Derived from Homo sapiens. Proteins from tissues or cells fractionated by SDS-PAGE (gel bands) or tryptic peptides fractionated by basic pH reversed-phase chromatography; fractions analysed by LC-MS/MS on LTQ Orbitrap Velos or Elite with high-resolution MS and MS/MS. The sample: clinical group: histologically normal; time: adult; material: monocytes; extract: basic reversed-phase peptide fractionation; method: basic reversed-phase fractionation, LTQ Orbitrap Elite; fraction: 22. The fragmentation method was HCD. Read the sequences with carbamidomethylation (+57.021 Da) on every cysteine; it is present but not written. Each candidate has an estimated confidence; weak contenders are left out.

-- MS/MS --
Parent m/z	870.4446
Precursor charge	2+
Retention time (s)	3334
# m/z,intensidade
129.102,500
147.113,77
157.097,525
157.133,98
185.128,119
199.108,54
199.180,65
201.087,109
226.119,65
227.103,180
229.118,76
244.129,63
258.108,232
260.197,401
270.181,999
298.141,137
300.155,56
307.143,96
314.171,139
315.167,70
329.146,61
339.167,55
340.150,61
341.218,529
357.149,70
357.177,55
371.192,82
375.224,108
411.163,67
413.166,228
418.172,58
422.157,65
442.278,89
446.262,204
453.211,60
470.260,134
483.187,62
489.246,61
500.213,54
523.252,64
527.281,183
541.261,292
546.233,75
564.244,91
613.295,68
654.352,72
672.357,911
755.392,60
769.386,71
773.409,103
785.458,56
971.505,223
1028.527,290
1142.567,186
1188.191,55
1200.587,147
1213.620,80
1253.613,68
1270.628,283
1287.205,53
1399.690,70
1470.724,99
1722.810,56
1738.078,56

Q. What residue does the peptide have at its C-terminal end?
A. The residue is leucine or isoleucine (L/I).

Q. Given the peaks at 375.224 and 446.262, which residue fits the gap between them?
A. The peaks are 71.038 apart, matching alanine (A) with residue mass 71.037.

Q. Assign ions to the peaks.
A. y_2 +KI at 260.197 | y_3 +D at 375.224 | y_4 +A at 446.262 | y_6 +PE at 672.357 | y_7 +T at 773.409 | y_9 +PT at 971.505 | y_10 +G at 1028.527 | y_11 +N at 1142.567 | y_13 +GA at 1270.628 | b_1 +[+43.0058]-I at 157.097 | b_2 +I at 270.181 | b_3 +A at 341.218 | b_4 +E at 470.260 | b_5 +G at 527.281 | b_8 +ANG at 769.386 | y_6-H2O at 654.352 | y_7-H2O at 755.392 | a_1 at 129.102 | int. IA-CO at 157.133 | int. IA at 185.128 | int. PT at 199.108 | int. AE at 201.087 | int. PE at 227.103 | int. DK at 244.129 | int. AEG at 258.108 | int. PEA at 298.141 | int. PTT at 300.155 | int. IAE at 314.171 | int. ADK at 315.167 | int. AEGA at 329.146 | int. GPTT at 357.177 | int. IAEG at 371.192 | int. PEAD at 413.166 | int. PEADK at 541.261

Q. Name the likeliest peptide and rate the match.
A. [+43.0058]-IIAEGANGPTTPEADKI
Probability: 0.99
Alternatives: nothing close

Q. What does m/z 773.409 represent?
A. Assignment for m/z 773.409: y_7, i.e. the last 7 residues (TPEADKI), charge 1+.

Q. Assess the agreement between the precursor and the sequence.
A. The expected m/z is 870.4441, making the error +0.5 ppm.